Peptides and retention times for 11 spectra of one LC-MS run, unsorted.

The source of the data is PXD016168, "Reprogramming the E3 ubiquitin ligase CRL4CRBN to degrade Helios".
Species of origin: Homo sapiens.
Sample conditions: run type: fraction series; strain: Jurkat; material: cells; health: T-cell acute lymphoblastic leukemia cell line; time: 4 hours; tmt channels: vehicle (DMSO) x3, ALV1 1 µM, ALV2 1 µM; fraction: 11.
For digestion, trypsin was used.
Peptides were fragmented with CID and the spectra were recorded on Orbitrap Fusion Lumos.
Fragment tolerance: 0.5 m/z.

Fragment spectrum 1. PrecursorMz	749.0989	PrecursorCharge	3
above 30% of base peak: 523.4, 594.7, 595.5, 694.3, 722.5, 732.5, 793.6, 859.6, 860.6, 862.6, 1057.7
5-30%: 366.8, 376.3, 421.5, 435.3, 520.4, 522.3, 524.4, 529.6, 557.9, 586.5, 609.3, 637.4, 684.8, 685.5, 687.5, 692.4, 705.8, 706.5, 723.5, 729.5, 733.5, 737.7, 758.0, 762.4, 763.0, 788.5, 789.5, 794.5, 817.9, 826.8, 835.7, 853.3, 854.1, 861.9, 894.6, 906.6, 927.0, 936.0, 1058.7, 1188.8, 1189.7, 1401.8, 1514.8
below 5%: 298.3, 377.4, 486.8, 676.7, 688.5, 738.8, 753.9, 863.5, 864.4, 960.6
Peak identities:
ion	m/z
y10++	694.3
y8++	594.7
b6	859.6
y2	523.4
b8	1057.7
b6 M+1	860.6
y4	722.5
b8 M+1	1058.7
b14++	861.9
y1	376.3
y2 M+1	524.4
b13++	826.8
y4 M+1	723.5
b12++	762.4
b5	788.5
y11++	729.5
b14-H2O++	853.3
b4	687.5
b5 M+1	789.5
b8-H2O++	520.4
y8	1188.8
b8++	529.6
b4 M+1	688.5
y1 M+1	377.4
Ranked matches: {"[TMT6plex]-MLNVTAPTPQQLQAFK[TMT6plex]": "99%"}
RT: 184.8 min

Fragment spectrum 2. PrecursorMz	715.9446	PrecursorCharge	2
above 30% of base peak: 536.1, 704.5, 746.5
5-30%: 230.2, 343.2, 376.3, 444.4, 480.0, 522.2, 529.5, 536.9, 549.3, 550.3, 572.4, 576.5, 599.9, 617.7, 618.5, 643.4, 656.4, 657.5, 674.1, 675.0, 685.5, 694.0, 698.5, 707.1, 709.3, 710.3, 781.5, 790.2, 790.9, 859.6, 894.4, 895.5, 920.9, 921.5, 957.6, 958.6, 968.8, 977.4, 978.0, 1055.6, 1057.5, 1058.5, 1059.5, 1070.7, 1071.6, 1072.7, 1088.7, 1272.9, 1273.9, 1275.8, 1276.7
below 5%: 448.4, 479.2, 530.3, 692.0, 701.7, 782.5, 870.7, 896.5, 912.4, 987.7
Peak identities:
ion	m/z
y7-H2O++	536.1
y4	746.5
b4	685.5
y7	1088.7
precursor-H2O++	707.1
b3	572.4
y5	859.6
y1	376.3
b1	343.2
y7-H2O	1070.7
b2	444.4
b7	1055.6
y6	987.7
b5	782.5
Ranked matches: {"[TMT6plex]-ITQLPC[Carbamidomethyl]LK[TMT6plex]": "98%"}
RT: 123.2 min

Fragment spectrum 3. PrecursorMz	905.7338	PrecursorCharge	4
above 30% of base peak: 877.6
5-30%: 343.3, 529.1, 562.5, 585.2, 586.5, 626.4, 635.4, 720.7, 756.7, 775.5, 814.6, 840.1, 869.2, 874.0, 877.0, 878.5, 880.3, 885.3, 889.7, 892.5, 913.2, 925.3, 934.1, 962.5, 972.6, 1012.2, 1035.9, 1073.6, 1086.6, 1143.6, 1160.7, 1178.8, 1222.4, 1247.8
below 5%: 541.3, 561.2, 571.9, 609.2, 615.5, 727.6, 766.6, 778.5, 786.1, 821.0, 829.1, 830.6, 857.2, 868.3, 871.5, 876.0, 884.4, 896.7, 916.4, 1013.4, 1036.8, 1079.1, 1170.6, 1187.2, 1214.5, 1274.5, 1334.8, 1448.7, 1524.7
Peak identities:
ion	m/z
y12++	877.6
b16-H2O++	889.7
b15-H2O++	840.1
b17++	934.1
y7++	635.4
b17-H2O++	925.3
b11	1247.8
b14++	775.5
y16++	1086.6
y13++	913.2
y14++	962.5
b10	1160.7
y3	586.5
b9	1073.6
b6	814.6
b4	626.4
b8	972.6
b1	343.3
b7	871.5
b5	727.6
y18++	1187.2
y11++	829.1
b12	1334.8
y10++	778.5
b13	1448.7
b14-H2O++	766.6
Ranked matches: {"[TMT6plex]-IPSVTSGTTSSSNTM[Oxidation]VAPTDGNPDNK[TMT6plex]PIK[TMT6plex]": "99%"}
RT: 87.8 min

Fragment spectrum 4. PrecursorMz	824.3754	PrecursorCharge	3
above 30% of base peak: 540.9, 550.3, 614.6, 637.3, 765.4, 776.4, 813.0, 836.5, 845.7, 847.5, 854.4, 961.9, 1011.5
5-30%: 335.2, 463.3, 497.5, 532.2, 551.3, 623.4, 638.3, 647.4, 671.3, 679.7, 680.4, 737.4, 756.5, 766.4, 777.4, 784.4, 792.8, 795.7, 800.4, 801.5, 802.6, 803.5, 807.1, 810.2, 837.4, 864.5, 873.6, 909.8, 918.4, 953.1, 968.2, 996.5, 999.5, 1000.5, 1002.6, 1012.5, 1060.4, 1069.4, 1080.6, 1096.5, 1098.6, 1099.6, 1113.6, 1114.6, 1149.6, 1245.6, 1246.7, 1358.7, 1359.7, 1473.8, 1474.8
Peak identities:
ion	m/z
b15++	961.9
y5	637.3
y4	550.3
y7	836.5
y6	765.4
b13++	854.4
b7	1011.5
b7 M+1	1012.5
y7 M+1	837.4
y9	1113.6
y6 M+1	766.4
y3	463.3
y2	335.2
y9 M+1	1114.6
b9	1245.6
y4 M+1	551.3
y5 M+1	638.3
b6	864.5
y8	999.5
b3 or y4-H2O	532.2
b8	1098.6
b10	1358.7
y8 M+1	1000.5
b9++	623.4
y9-NH3	1096.5
b8-H2O	1080.6
Ranked matches: {"[TMT6plex]-NGMNMSFSFLNYAQSSQC[Carbamidomethyl]R": "99%"}
RT: 171.7 min

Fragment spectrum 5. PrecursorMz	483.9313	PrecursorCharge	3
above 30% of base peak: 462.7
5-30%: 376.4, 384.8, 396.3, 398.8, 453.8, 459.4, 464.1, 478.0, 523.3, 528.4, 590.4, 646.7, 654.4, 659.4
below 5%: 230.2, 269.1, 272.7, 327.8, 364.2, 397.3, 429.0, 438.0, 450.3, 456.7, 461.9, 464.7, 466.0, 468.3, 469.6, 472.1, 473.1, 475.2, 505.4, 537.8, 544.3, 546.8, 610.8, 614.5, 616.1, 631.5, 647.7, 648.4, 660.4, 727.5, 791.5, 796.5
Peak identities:
ion	m/z
b5++	398.8
b4	659.4
precursor-H2O+++	478.0
y3	654.4
y2	523.3
y4++	396.3
b6++	464.1
b3	528.4
y1	376.4
b5	796.5
y3++	327.8
b7++	537.8
y4	791.5
b4 M+1	660.4
Ranked matches: {"[TMT6plex]-ANLMHMM[Oxidation]K[TMT6plex]": "95%"}
RT: 45.9 min

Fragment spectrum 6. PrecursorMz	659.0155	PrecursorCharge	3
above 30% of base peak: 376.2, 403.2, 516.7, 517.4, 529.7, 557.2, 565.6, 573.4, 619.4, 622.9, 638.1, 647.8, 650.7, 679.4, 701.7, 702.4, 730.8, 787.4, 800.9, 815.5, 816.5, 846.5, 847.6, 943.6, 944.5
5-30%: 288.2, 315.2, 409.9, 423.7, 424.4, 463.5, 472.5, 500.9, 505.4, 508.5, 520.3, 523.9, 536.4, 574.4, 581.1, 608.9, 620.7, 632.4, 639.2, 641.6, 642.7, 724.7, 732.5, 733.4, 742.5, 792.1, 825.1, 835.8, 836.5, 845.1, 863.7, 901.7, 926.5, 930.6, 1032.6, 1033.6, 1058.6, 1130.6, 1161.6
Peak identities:
ion	m/z
b5	846.5
y9++	565.6
b3	619.4
b10++	730.8
y5	573.4
b8++	638.1
y7	815.5
y8	943.6
b11++	787.4
y3	403.2
y7 M+1	816.5
y2	288.2
y8-H2O++	463.5
b4	733.4
y5 M+1	574.4
b7++	581.1
y8++	472.5
b6	1032.6
Ranked matches: {"[TMT6plex]-IM[Oxidation]ENIWQNQGLDLR": "99%"}
RT: 141.4 min

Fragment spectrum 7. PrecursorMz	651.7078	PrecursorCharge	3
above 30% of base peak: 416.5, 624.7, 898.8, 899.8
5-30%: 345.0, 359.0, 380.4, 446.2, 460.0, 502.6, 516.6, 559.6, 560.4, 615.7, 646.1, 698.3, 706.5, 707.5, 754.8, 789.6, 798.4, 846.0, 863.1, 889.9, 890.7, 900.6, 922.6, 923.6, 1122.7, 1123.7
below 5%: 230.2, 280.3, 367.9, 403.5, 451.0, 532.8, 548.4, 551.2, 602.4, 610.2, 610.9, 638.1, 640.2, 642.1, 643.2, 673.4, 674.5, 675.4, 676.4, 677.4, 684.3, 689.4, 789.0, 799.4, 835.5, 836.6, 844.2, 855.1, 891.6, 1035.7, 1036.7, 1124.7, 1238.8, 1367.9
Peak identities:
ion	m/z
b3++	416.5
b7++	624.7
b8++	698.3
b10++	798.4
precursor-H2O+++	646.1
b4++	460.0
b9++	754.8
y10	1122.7
b5++	516.6
y8	922.6
y5 or a1	559.6
y6	706.5
b2++	359.0
y4	446.2
y6-H2O++	345.0
b10-H2O++	789.0
y7	835.5
y9	1035.7
Ranked matches: {"[TMT6plex]-K[TMT6plex]EDSISEFLSLAR": "99%"}
RT: 160.5 min

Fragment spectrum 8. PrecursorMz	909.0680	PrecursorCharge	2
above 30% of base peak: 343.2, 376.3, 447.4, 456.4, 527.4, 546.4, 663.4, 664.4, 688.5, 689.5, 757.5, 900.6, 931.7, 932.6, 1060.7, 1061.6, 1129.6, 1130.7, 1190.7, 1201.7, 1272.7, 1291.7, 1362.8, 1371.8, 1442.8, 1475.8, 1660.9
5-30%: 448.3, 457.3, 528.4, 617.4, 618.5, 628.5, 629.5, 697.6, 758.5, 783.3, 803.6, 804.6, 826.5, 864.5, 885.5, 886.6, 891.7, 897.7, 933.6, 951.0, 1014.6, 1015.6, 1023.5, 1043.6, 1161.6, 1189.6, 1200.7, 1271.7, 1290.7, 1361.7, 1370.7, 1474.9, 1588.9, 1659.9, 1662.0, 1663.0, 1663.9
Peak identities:
ion	m/z
y7	1130.7
y1	376.3
y5	932.6
b1	343.2
b7-H2O	1014.6
b6	885.5
y8-NH3	1200.7
y10	1474.9
y5 M+1	933.6
Ranked matches: {"[TMT6plex]-IRTSPTFRRPK[TMT6plex]": "95%"}
RT: 85.4 min

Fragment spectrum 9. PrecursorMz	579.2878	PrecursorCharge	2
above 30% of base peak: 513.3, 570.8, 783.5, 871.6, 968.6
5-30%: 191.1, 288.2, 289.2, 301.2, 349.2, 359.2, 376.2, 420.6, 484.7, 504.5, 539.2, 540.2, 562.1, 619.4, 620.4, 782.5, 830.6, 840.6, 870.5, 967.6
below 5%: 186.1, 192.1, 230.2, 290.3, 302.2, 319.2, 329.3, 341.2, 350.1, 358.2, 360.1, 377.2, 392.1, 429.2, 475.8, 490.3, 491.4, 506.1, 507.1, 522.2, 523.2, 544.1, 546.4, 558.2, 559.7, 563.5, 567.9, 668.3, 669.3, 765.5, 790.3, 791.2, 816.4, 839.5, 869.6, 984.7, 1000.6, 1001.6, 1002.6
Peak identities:
ion	m/z
b3	619.4
b4	782.5
y5	539.2
y2	191.1
y4-NH3	359.2
y4	376.2
b6	967.6
y3-H2O	301.2
y5-NH3	522.2
b2	490.3
b5	839.5
y4-H2O	358.2
y3	319.2
Ranked matches: {"[TMT6plex]-LFEYGQGD": "98%"}
RT: 101.0 min

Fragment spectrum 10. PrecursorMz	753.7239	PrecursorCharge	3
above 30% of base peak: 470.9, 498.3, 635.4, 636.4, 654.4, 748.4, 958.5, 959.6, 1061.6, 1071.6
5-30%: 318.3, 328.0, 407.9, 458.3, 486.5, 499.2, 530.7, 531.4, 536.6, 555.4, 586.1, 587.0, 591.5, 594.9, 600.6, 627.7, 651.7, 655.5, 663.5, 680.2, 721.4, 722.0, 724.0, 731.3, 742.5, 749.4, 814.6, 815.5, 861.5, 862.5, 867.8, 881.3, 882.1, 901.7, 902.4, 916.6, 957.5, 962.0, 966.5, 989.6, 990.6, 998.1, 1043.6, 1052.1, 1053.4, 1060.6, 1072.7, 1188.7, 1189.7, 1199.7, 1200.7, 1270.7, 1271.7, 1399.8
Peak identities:
ion	m/z
y4	635.4
b7	958.5
b4	654.4
y3	498.3
b8	1071.6
b7 M+1	959.6
y5	748.4
y8	1060.6
b8 M+1	1072.7
y7	989.6
y6	861.5
b2	458.3
y15++	901.7
b8++	536.6
b5	814.6
b4 M+1	655.5
y9	1188.7
y3 M+1	499.2
b15++	962.0
y5 M+1	749.4
b4++	328.0
b9	1199.7
b9-H2O++	591.5
y9++	594.9
y10++	651.7
y11++	680.2
b3	555.4
y5-NH3	731.3
b10	1270.7
b9++	600.6
y4++	318.3
Ranked matches: {"[TMT6plex]-VEPVC[Carbamidomethyl]SGLQAQILHC[Carbamidomethyl]YR": "99%"}
RT: 107.3 min

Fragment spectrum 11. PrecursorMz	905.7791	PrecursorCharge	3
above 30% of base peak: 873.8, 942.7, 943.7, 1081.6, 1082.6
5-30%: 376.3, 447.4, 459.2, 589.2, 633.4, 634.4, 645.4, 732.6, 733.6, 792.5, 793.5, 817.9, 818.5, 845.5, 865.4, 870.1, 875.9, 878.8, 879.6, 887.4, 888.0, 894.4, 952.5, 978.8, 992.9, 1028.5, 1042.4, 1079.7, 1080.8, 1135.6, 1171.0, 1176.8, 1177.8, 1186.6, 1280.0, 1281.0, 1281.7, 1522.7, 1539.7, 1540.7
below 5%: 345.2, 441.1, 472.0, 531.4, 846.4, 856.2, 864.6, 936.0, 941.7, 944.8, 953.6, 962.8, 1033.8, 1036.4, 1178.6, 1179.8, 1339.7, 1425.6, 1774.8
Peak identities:
ion	m/z
y6	942.7
y6 M+1	943.7
b6	1081.6
y13-H2O++	873.8
b6 M+1	1082.6
y3	633.4
b10 M+1	1540.7
b15++	1042.4
b10	1539.7
y12++	817.9
b14++	992.9
y4	732.6
b12++	887.4
b4	792.5
y2	447.4
y3 M+1	634.4
b12-H2O++ or b12-NH3++	878.8
y1	376.3
b5	952.5
b2	459.2
y8	1176.8
b3	645.4
y7	1079.7
b10-NH3	1522.7
y5	845.5
y4 M+1	733.6
b4 M+1	793.5
y7 M+1	1080.8
y14++	962.8
y6++	472.0
y15++	1036.4
b13++	936.0
b9	1425.6
y5 M+1	846.4
b1	345.2
Ranked matches: {"[TMT6plex]-DNWFC[Carbamidomethyl]EPC[Carbamidomethyl]SNPHPLVWAK[TMT6plex]": "99%"}
RT: 161.0 min